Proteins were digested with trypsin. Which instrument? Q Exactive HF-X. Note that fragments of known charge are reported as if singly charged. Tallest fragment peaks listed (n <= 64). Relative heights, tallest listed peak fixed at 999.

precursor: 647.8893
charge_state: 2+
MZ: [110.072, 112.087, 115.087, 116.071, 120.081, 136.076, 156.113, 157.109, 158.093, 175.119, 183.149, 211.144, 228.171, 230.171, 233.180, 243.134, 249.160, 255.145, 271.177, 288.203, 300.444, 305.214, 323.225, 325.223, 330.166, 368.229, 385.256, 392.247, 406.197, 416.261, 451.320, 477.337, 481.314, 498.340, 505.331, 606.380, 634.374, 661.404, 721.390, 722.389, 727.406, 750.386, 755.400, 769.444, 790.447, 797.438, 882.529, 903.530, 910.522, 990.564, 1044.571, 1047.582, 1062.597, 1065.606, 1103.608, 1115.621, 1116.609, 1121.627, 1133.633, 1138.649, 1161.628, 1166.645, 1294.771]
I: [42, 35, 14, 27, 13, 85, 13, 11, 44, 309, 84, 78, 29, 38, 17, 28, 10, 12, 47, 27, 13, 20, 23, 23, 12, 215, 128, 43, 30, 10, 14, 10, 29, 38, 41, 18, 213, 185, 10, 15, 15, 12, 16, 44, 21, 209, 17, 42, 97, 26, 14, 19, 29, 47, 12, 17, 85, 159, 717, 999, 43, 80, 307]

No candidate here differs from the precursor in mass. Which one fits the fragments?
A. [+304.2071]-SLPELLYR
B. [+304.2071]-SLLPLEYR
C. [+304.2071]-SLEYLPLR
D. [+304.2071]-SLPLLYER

C = [+304.2071]-SLEYLPLR.

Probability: 0.99
Assignments: [(112.087, "imm. R-NH3"), (136.076, "imm. Y"), (157.109, "y1-H2O"), (158.093, "y1-NH3"), (175.119, "y1"), (271.177, "y2-NH3"), (288.203, "y2"), (305.214, "intact tag"), (368.229, "y3-NH3"), (385.256, "y3"), (392.247, "b1"), (406.197, "internal-LEY"), (477.337, "a2"), (481.314, "y4-NH3"), (498.340, "y4"), (505.331, "b2"), (606.380, "a3"), (634.374, "b3"), (661.404, "y5"), (769.444, "a4"), (790.447, "y6"), (797.438, "b4"), (882.529, "a5"), (903.530, "y7"), (910.522, "b5"), (1294.771, "prec")]